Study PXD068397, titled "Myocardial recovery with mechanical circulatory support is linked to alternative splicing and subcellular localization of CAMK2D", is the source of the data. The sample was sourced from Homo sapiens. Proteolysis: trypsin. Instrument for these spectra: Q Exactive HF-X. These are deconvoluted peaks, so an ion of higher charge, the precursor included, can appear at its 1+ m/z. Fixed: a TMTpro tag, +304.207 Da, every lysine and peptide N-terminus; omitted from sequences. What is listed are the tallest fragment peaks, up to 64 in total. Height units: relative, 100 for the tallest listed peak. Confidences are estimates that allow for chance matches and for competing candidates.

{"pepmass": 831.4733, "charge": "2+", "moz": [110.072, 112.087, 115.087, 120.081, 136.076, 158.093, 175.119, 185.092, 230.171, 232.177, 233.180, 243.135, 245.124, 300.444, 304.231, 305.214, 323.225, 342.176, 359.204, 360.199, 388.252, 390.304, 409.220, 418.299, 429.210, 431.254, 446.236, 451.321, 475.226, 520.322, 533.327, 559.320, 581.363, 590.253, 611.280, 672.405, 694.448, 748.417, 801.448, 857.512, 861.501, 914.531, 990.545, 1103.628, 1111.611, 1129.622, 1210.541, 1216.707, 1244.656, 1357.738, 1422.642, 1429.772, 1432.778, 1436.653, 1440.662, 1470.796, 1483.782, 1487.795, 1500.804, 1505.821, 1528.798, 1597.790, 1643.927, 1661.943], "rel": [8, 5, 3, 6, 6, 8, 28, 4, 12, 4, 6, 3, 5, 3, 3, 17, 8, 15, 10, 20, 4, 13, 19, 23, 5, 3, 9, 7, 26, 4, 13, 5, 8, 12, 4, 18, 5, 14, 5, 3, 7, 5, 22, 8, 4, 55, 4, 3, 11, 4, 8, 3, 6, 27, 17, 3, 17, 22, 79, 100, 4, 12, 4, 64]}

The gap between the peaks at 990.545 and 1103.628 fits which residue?
The two peaks differ by 113.083; this matches leucine or isoleucine (L/I), residue mass 113.084.

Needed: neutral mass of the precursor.
1660.932 Da, the result of (m/z minus 1.00728) times 2.

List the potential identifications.
1. LDSQLEILSPSR	very strong, 99%

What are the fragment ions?
imm. R-NH3 = 112.087, y1-NH3 = 158.093, y1 = 175.119, y2-NH3 = 245.124, tag ion = 305.214, y3-NH3 = 342.176, y3 = 359.204, a1 = 390.304, b1 = 418.299, y4-NH3 = 429.210, y4 = 446.236, b2 = 533.327, y5 = 559.320, y6 = 672.405, b4 = 748.417, y7 = 801.448, b5 = 861.501, y8 = 914.531, b6 = 990.545, b7 = 1103.628, y10-H2O = 1111.611, y10 = 1129.622, b8 = 1216.707, y11 = 1244.656, b11-NH3 = 1470.796, p = 1661.943

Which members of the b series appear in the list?
b1, b2, b4, b5, b6, b7 and b8.

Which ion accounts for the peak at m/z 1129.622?
The ion at m/z 1129.622 is y10, corresponding to the last 10 residues (SQLEILSPSR), charge 1+.